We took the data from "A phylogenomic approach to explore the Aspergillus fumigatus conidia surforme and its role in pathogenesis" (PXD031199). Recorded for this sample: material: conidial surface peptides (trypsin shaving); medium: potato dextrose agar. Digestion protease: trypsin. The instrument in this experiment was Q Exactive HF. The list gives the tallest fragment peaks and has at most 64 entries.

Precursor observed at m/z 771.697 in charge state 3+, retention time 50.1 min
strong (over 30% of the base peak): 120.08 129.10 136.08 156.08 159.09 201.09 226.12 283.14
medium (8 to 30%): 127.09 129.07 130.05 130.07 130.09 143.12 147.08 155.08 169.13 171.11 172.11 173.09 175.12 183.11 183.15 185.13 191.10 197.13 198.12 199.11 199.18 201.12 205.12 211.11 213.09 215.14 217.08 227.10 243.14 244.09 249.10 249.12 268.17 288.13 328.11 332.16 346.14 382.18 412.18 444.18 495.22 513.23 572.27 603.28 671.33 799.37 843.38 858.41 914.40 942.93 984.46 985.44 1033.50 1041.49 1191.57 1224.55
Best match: AEENKVGDPFHPETFQGPQVS, probability 75%
Measured neutral mass: 2312.069 Da
Labelled peaks: 120.08 [imm. F], 201.09 [b2], 173.09 [a2], 843.38 [b8], 671.33 [b6], 205.12 [y2], 1224.55 [b11], 572.27 [b5], 444.18 [b4]